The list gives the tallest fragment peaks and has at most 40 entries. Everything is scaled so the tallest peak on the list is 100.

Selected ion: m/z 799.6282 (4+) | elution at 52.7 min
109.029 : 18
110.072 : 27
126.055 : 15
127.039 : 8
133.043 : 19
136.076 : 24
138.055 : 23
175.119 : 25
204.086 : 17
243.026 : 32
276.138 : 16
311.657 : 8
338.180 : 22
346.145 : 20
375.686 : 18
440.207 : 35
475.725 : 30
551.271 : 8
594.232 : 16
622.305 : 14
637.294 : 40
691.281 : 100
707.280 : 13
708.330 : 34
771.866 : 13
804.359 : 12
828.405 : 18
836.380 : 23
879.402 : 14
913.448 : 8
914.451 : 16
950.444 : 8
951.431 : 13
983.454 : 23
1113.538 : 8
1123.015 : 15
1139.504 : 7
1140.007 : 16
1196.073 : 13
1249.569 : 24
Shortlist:
1) RHQEAQEAC[Carbamidomethyl]SSQGLILHGSGMLLPC[Carbamidomethyl]GSDR via the M+1 peak [90%]
Elemental formula: C129H212N44O45S3
Explained intensity: 52%
Bond coverage: 10 of 28
Taxon: Homo sapiens
Measured neutral mass: 3194.484 Da (M+1 peak)
Residues the ladder does not order: R1-E4, C9-H17, G18-L22, C25-D28
Peak labels: 691.281 -> y6+; 440.207 -> b7++; 475.725 -> b8++; 110.072 -> Imm-H; 175.119 -> y1+; 1249.569 -> y12+; 346.145 -> y6++; 133.043 -> Imm-C(cam); 375.686 -> b6++; 594.232 -> y5+; 276.138 -> b4++; 1123.015 -> y21++; 622.305 -> b5+; 879.402 -> b7+; 1196.073 -> b22++; 804.359 -> y7+; 950.444 -> b8+; 311.657 -> b5++; 551.271 -> b4+

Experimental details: Species of origin: Homo sapiens. Conditions of this sample: material: cerebrospinal fluid; method: label-free nanoLC-MS/MS, Q Exactive DDA Top12. Which fragmentation method? HCD.